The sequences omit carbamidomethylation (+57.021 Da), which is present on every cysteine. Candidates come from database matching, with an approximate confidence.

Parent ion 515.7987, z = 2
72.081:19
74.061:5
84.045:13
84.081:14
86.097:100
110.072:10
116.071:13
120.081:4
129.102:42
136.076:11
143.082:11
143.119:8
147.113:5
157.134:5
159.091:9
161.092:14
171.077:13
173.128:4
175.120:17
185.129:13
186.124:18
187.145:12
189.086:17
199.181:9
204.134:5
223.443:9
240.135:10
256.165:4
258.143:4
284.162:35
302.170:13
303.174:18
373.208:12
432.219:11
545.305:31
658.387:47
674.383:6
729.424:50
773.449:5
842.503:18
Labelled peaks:
  175.120 y1 +R
  303.174 y2 +Q
  432.219 y3 +E
  545.305 y4 +L
  658.387 y5 +I
  729.424 y6 +A
  842.503 y7 +L
  189.086 b2 +ST
  302.170 b3 +L
  373.208 b4 +A
  171.077 b2-H2O
  284.162 b3-H2O
  161.092 a2
  157.134 int. LA-CO
  185.129 int. LA
  74.061 imm(T)
  84.045 imm(E-H2O)
  86.097 imm(L/I)
Best match: STLAILEQR
Confidence: 0.99
Modified residues: none
Error: +1.0 ppm
Cleavages seen: 7 of 8
Precursor neutral mass: 1029.583 Da
Stretches of unproven order: S1-T2

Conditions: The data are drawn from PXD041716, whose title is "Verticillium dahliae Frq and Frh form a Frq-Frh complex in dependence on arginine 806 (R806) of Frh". The biological source of the sample is Verticillium dahliae JR2. Conditions of this sample: strain: JR2; material: mycelium; medium: simulated xylem medium; time: 2 days; extract: GFP pull-down eluate. The protease used was trypsin. Note that the instrument was Q Exactive HF. Charge deconvolution was applied to those fragments whose charge was readable.